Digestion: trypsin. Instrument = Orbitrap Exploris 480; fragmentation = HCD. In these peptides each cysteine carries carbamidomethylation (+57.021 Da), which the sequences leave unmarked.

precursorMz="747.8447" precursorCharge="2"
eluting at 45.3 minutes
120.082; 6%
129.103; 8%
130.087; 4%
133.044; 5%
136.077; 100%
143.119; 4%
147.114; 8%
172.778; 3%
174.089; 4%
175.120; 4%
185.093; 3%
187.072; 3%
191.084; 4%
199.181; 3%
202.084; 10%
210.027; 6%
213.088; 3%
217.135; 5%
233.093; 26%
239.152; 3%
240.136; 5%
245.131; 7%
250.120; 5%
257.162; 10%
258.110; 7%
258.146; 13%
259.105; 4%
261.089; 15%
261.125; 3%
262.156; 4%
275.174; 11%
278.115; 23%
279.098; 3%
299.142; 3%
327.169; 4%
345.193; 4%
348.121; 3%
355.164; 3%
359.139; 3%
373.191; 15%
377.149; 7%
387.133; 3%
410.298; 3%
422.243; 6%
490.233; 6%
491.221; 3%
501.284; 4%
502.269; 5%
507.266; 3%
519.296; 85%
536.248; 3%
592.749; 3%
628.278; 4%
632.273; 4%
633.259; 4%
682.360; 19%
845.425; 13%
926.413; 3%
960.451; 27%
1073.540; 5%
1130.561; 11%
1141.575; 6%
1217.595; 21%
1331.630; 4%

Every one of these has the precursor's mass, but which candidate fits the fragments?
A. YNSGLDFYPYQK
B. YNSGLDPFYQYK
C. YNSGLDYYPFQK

Chosen: C (YNSGLDYYPFQK). Match counts for b and y ions: 9 for A, 8 for B and 12 for C.

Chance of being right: 90%
Assignments: {"immonium F": 120.082, "y(1)-H2O": 129.103, "y(1)-NH3": 130.087, "immonium Y": 136.077, "y(1)": 147.114, "internal-NS-CO": 174.089, "internal-NS": 202.084, "internal-PF-CO": 217.135, "internal-PF": 245.131, "a(2)": 250.120, "y(2)-H2O": 257.162, "y(2)-NH3": 258.146, "internal-NSG": 259.105, "b(2)-NH3": 261.089, "internal-YP": 261.125, "y(2)": 275.174, "b(2)": 278.115, "internal-DY": 279.098, "b(3)-NH3": 348.121, "internal-PFQ": 373.191, "y(3)": 422.243, "y(4)-H2O": 501.284, "y(4)-NH3": 502.269, "y(4)": 519.296, "b(6)-H2O": 632.273, "b(6)-NH3": 633.259, "y(5)": 682.360, "y(6)": 845.425, "y(7)": 960.451, "y(8)": 1073.540, "y(9)": 1130.561, "y(10)": 1217.595, "y(11)": 1331.630}